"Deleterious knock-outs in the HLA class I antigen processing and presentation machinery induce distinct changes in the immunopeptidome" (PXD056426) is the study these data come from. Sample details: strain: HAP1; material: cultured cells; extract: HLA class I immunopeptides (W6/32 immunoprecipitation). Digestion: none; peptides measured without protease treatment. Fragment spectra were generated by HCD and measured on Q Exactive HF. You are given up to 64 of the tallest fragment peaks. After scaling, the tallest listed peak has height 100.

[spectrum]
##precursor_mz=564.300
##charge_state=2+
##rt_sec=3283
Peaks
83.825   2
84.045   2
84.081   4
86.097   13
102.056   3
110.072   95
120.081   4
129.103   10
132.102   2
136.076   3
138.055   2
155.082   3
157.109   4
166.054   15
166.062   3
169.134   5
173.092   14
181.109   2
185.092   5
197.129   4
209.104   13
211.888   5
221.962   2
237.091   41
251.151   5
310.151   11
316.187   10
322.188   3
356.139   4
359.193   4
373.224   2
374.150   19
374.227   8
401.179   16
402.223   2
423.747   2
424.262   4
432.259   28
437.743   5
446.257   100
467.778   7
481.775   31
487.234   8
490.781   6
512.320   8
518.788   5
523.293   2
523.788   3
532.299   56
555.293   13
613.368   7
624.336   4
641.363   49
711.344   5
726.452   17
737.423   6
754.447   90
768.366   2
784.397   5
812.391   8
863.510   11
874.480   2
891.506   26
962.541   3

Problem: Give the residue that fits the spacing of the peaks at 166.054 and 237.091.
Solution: Subtraction gives 71.037, which matches the residue mass of alanine (A) (71.037).

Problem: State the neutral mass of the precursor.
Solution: Result 1126.585 Da; calc: (m/z − 1.00728) × 2.

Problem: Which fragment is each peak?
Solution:
- 446.257: b7²⁺
- 110.072: imm H
- 754.447: b6
- 532.299: precursor-CH4SO²⁺
- 641.363: b5
- 237.091: y2
- 481.775: b8²⁺
- 891.506: b7
- 374.150: y3
- 726.452: a6
- 166.054: y1
- 173.092: y2-CH4SO
- 86.097: imm L/I
- 209.104: int HA
- 555.293: precursor-H2O²⁺
- 863.510: a7
- 310.151: y3-CH4SO
- 487.234: y4
- 512.320: b4
- 613.368: a5
- 737.423: b6-NH3
- 251.151: int IH
- 437.743: b7-NH3²⁺
- 356.139: y3-H2O
- 624.336: b5-NH3
- 962.541: b8
- 102.056: imm E
- 322.188: int IHA
- 874.480: b7-NH3
- 84.045: imm E-H2O
- 181.109: int HA-CO

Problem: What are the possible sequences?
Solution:
1) RLLEEIHAM(ox) (confidence 99%)